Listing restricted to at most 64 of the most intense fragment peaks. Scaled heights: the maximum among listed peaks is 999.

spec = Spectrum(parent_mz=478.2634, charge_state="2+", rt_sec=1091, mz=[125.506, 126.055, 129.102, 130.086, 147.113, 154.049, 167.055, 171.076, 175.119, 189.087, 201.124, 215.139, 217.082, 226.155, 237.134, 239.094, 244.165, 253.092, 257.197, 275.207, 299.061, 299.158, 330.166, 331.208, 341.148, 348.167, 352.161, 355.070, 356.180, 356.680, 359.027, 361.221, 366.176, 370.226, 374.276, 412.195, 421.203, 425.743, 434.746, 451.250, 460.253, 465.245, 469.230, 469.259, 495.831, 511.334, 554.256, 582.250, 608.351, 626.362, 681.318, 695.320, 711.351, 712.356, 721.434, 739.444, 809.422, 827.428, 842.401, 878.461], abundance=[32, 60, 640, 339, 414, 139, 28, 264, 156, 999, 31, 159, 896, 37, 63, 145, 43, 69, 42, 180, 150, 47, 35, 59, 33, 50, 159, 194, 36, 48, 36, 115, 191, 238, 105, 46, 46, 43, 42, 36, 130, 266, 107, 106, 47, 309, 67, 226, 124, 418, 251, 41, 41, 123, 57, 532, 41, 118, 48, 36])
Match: SEIDHVKK 0.99
PTMs: none; Error: -1.3 ppm; Intensity explained: 73%; Cleavages seen: 7 of 7; Order not fixed by the main ion series: none
Fragment matches: a(2) = 189.09; b(2) = 217.08; y(1)-H2O = 129.10; y(6) = 739.44; y(5) = 626.36; y(1) = 147.11; y(1)-NH3 = 130.09; y(4) = 511.33; int IDHV = 465.25; b(6) = 681.32; y(6)^2+ = 370.23; b(5) = 582.25; int IDH = 366.18; y(2) = 275.21; int DHV = 352.16; y(5)-H2O = 608.35; y(6)-H2O^2+ = 361.22; p-H2O^2+ = 469.26; y(3) = 374.28; int DH = 253.09; a(5) = 554.26; int HV = 237.13; y(6)-H2O = 721.43; y(7)-H2O^2+ = 425.74; y(7)^2+ = 434.75; y(2)-H2O = 257.20; b(7) = 809.42; b(3) = 330.17

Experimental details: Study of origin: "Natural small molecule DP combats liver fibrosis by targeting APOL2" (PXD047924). The sample was prepared from Homo sapiens. The study sought the direct protein target of the anti-fibrotic natural diterpenoid DP in the human hepatic stellate cell line LX-2. A photoaffinity probe (DP-PT) was used for labeling in live cells (in situ) or in cell lysates (in vitro), with probe versus no-probe control and probe versus probe plus excess DP competition. Protease: trypsin. Tandem mass spectra were obtained on Q Exactive by means of HCD fragmentation.